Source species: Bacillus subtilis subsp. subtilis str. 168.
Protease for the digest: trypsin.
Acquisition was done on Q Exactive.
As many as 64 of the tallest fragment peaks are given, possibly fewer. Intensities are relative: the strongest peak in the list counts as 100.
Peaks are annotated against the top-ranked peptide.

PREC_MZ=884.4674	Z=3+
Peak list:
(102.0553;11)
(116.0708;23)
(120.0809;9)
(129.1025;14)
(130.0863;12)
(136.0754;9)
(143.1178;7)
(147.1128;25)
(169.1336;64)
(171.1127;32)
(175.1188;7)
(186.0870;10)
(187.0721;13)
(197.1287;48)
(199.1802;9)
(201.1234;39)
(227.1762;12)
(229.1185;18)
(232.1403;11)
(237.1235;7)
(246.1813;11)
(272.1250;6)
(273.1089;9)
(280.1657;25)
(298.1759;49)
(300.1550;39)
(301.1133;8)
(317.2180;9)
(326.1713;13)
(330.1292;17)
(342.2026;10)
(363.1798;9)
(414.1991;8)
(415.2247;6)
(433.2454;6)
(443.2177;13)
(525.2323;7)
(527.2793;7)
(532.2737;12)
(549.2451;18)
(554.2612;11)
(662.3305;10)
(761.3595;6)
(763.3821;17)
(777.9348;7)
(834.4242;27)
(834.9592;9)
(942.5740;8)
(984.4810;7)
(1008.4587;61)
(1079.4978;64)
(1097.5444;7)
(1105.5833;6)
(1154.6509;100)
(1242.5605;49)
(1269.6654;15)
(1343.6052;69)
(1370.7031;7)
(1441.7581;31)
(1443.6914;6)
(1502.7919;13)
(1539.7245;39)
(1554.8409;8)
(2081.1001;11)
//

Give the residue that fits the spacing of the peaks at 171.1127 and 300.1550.
Taking the difference yields 129.0423, in agreement with glutamate (E), residue mass 129.0426.

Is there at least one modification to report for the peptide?
Yes, the peptide carries methylation on E4.

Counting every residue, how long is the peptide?
25 residues long.

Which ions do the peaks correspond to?
y1+ +K at 147.1128, y2+ +V at 246.1813, y3+ +A at 317.2180, y9+ at 942.5740, y11+ +PD at 1154.6509, y12+ +D at 1269.6654, y13+ +T at 1370.7031, y14+ +A at 1441.7581, y15+ +I at 1554.8409, y15++ at 777.9348, y20+ at 2081.1001, b2+ +LG at 171.1127, b3+ +E at 300.1550, b4+ +E(+14.02) at 443.2177, b10+ at 1097.5444, y1-H2O+ at 129.1025, y1-NH3+ at 130.0863, a2+ at 143.1178, internal-NAD at 301.1133, internal-GEE(+14.02) at 330.1292, internal-DIL at 342.2026, internal-NADI at 414.1991, immonium E at 102.0553

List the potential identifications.
LGEE(+14.02)QNADILIATDPDADRLGIAVK (confidence 0.85); none of these (confidence 0.15)